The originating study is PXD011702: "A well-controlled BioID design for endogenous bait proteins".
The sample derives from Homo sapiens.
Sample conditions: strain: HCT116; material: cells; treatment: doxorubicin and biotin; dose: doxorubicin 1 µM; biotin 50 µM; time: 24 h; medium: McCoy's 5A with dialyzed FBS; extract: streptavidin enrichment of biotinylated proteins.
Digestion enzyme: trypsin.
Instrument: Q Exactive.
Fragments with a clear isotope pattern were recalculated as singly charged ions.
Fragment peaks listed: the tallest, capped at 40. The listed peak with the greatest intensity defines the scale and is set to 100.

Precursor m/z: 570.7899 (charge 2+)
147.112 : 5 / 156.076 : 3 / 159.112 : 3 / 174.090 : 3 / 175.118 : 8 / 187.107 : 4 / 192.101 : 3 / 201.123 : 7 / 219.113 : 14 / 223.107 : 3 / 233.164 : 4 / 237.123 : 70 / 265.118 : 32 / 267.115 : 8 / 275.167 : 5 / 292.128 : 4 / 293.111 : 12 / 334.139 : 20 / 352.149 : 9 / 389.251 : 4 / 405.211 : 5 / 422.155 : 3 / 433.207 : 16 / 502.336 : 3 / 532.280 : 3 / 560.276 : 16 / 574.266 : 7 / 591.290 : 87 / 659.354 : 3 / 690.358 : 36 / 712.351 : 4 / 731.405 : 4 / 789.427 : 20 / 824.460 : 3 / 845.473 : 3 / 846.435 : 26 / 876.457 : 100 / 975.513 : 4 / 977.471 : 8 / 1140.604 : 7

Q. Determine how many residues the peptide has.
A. Residue count: 10.

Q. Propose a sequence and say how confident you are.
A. TYSVVPMTSR
Certainty: confident

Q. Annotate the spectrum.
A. 159.112 = int. SV-CO; 175.118 = y1; 187.107 = int. SV; 237.123 = a2; 265.118 = b2; 334.139 = b3-H2O; 352.149 = b3; 433.207 = b4-H2O; 532.280 = b5-H2O; 574.266 = y5-NH3; 591.290 = y5; 690.358 = y6; 789.427 = y7; 876.457 = y8